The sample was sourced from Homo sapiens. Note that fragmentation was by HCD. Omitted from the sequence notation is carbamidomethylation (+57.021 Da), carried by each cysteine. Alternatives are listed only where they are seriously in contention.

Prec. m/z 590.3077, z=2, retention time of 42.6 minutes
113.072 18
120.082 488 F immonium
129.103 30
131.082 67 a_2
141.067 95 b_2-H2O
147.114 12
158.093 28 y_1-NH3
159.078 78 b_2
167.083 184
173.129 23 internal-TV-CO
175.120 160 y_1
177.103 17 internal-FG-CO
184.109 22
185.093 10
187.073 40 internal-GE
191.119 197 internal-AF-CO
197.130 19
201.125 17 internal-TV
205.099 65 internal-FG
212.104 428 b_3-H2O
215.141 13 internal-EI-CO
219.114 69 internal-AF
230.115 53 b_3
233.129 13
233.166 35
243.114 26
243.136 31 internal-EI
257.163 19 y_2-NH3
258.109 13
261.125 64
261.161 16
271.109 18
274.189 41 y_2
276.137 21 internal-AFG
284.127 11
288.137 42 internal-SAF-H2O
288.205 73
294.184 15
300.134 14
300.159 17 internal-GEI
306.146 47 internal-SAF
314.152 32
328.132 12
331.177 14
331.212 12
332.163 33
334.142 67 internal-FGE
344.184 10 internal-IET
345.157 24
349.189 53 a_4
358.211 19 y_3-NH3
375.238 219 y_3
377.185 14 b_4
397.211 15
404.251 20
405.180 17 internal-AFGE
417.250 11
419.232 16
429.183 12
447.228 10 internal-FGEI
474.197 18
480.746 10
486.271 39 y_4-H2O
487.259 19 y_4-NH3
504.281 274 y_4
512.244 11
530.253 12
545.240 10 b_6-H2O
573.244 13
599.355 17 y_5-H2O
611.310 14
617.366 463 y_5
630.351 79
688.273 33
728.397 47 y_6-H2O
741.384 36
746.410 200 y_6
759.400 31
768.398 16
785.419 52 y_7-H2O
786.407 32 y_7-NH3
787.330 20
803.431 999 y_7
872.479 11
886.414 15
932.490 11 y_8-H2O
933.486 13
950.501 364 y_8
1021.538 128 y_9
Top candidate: ASAFGEIETVR (0.99)
Modified residues: none
Monoisotopic mass: 1178.5932 Da
Error: +6.5 ppm
Explained intensity: 82%
Backbone bonds with an ion: 9 of 10
Protein's organism: Homo sapiens
Neutral mass: 1178.601 Da
Stretches of unproven order: A1-S2